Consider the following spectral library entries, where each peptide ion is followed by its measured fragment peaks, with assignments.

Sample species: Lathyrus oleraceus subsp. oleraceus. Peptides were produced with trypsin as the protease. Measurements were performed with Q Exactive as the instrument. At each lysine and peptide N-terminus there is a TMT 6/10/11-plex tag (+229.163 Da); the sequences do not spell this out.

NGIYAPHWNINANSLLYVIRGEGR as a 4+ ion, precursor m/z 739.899
110.07 ... 19 "imm H"
136.08 ... 22 "imm Y"
158.09 ... 4 "y1-NH3+"
159.09 ... 20 "imm W"
166.06 ... 4
175.12 ... 8 "y1+"
186.09 ... 4 "NA internal"
200.14 ... 7 "NI-CO internal"
207.12 ... 17 "PH-CO internal"
228.13 ... 6 "NI internal"
230.17 ... 11 "cleaved tag"
232.14 ... 20 "y2+"
235.12 ... 18 "PH internal"
253.25 ... 18
255.25 ... 13
257.26 ... 13
259.27 ... 11
284.10 ... 8
296.15 ... 4 "HW-CO internal"
301.13 ... 7 "WN internal"
324.15 ... 4 "HW internal"
344.21 ... 6 "b1+"
401.23 ... 16 "b2+"
418.20 ... 10 "y4+"
486.32 ... 17 "a3+"
514.32 ... 52 "b3+"
557.28 ... 4 "y5-NH3+"
649.39 ... 8 "a4+"
670.36 ... 8 "y6-NH3+"
677.38 ... 76 "b4+"
702.45 ... 4
720.42 ... 9 "a5+"
748.42 ... 100 "b5+"
769.43 ... 8 "y7-NH3+"
845.47 ... 4 "b6+"
889.49 ... 5
932.49 ... 15 "y8-NH3+"
949.53 ... 4 "y8+"
954.54 ... 12 "a7+"
982.53 ... 24 "b7+"
1002.57 ... 4
1045.58 ... 12 "y9-NH3+"
1049.65 ... 6
1140.61 ... 4 "a8+"
1148.71 ... 3
1168.61 ... 6 "b8+"
1245.70 ... 4 "y11-NH3+"
1262.72 ... 5 "y11+"
1282.65 ... 14 "b9+"
1359.74 ... 6 "y12-NH3+"
1376.77 ... 6 "y12+"
1395.73 ... 4 "b10+"
1447.80 ... 9 "y13+"
1544.81 ... 7 "y14-NH3+"
1561.85 ... 24 "y14+"
1580.82 ... 4 "b12+"
1674.93 ... 14 "y15+"
1771.95 ... 8 "y16-NH3+"
1788.97 ... 28 "y16+"
1799.94 ... 4
1958.02 ... 7 "y17-NH3+"
1975.05 ... 28 "y17+"
2112.10 ... 5 "y18+"
2209.16 ... 4 "y19+"
Posterior probability: 99%

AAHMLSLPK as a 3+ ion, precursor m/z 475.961
110.07 ... 22 "imm H"
120.08 ... 1
173.13 ... 2 "LS-CO internal"
173.15 ... 2
175.12 ... 2
186.15 ... 1
188.16 ... 1
201.12 ... 2 "LS internal"
217.14 ... 3 "ML-CO internal"
230.17 ... 35 "cleaved tag"
245.13 ... 1 "ML internal"
248.18 ... 2
253.25 ... 46
255.25 ... 41
257.26 ... 28
259.27 ... 20
273.21 ... 3 "a1+"
301.21 ... 11 "b1+"
301.24 ... 3
314.15 ... 2
318.23 ... 1
329.24 ... 4
344.25 ... 6 "a2+"
349.24 ... 1
349.30 ... 1
351.31 ... 1
372.24 ... 41 "b2+"
376.28 ... 26 "y1+"
377.24 ... 2
386.26 ... 1
388.24 ... 2
420.73 ... 1 "b6++"
424.25 ... 2
426.27 ... 1
428.31 ... 1
473.33 ... 61 "y2+"
481.31 ... 41 "a3+"
501.32 ... 4
508.30 ... 2
509.30 ... 100 "b3+"
523.34 ... 2
586.41 ... 2 "y3+"
612.35 ... 5 "a4+"
614.41 ... 2
620.40 ... 1
621.40 ... 4
633.40 ... 1
635.41 ... 2
637.41 ... 2
640.34 ... 18 "b4+"
673.44 ... 5 "y4+"
721.48 ... 1
725.43 ... 2 "a5+"
753.43 ... 3 "b5+"
792.52 ... 1
793.51 ... 3
795.52 ... 4
822.45 ... 9 "b6-H2O+"
943.64 ... 2
950.64 ... 12
1268.81 ... 1
Posterior probability: 99%